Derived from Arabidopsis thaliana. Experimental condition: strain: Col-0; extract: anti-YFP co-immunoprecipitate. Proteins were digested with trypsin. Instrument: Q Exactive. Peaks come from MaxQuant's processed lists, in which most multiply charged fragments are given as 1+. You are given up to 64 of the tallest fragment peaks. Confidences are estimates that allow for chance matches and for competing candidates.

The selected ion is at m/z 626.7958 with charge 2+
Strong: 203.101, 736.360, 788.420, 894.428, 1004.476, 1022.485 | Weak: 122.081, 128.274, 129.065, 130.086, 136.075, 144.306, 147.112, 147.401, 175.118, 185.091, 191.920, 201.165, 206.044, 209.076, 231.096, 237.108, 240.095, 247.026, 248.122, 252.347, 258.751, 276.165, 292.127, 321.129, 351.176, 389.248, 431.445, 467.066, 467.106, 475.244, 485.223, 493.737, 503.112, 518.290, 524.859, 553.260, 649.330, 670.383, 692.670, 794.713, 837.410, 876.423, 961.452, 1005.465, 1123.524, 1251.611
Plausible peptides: {"TEQGTSMELTR": "99%"}
Modifications: none
Calculated mass: 1251.5765 Da
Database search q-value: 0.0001
Precursor neutral mass: 1251.577 Da
Order not shown by the fragments: T1-E2
Ions assigned: 175.118 [y1+], 276.165 [y2+], 389.248 [y3+], 518.290 [y4+], 649.330 [y5+], 736.360 [y6+], 837.410 [y7+], 894.428 [y8+], 1022.485 [y9+], 231.096 [b2+], 876.423 [y8-H2O+], 1004.476 [y9-H2O+], 1005.465 [y9-NH3+], 203.101 [a2+]